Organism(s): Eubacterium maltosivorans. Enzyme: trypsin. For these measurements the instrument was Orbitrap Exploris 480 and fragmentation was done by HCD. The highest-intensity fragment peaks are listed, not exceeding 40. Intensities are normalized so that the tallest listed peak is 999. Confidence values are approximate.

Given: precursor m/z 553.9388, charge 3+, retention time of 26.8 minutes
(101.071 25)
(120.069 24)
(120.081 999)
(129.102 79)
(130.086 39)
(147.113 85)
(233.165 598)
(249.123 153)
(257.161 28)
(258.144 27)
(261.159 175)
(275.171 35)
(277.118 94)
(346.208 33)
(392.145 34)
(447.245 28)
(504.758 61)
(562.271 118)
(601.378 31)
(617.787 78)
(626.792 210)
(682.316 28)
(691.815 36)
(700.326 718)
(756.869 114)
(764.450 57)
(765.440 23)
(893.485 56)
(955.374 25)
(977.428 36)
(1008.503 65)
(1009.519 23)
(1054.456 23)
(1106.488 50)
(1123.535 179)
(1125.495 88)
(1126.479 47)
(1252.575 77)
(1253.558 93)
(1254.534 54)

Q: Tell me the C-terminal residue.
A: Lysine, K.

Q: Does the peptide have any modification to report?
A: Modifications to report: none.

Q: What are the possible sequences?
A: FLFEDDEYRVAQK - 99%

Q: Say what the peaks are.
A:
| m/z | ion |
|---|---|
| 101.07 | imm. Q |
| 120.08 | imm. F |
| 129.10 | y1-H2O |
| 130.09 | y1-NH3 |
| 147.11 | y1 |
| 233.17 | a2 |
| 249.12 | internal FE-CO |
| 257.16 | y2-H2O |
| 258.14 | y2-NH3 |
| 261.16 | b2 |
| 275.17 | y2 |
| 277.12 | internal FE |
| 346.21 | y3 |
| 392.15 | internal FED |
| 447.25 | y7^2 |
| 504.76 | y8^2 |
| 562.27 | y9^2 |
| 601.38 | y5 |
| 617.79 | y10-H2O^2 |
| 626.79 | y10^2 |
| 691.82 | y11-NH3^2 |
| 700.33 | y11^2 |
| 756.87 | y12^2 |
| 893.49 | y7 |
| 1008.50 | y8 |
| 1123.54 | y9 |
| 1252.58 | y10 |

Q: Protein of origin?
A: Trimethylamine methyltransferase (CPZ25_013865, A0A4P9C9U6), residues 102 to 114.

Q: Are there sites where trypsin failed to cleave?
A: 1, namely after R9.

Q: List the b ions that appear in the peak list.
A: b2.